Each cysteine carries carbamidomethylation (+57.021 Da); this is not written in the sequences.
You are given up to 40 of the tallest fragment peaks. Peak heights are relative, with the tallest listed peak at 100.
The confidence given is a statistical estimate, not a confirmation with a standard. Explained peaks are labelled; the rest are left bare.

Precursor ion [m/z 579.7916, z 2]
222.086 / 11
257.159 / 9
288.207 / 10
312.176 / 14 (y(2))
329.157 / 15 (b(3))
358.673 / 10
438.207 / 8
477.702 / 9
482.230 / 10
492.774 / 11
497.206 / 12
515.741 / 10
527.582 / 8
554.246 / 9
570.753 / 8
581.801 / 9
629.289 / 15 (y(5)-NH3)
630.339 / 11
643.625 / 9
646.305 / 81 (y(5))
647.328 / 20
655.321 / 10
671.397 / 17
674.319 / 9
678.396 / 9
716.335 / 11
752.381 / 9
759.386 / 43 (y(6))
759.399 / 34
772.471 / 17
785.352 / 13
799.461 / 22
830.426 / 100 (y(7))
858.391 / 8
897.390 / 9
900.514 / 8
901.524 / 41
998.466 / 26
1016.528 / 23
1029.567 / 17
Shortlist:
1. AAWALGNYHR, very likely
Modified residues: none
Calculated mass: 1157.5730 Da
Mass error: -3.8 ppm
Matched intensity: 37%
Cleavages seen: 4 of 9
From protein: Leukocyte receptor cluster member 8 homolog (Leng8, Q8CBY3)
Location: 705-714
Protein's organism: Mus musculus
Measured neutral mass: 1157.569 Da
Residues the ladder does not order: A1-W3, G6-Y8, H9-R10

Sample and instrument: Sample from Mus musculus. Cleaved with trypsin. Spectra were recorded on Q Exactive HF using CID fragmentation.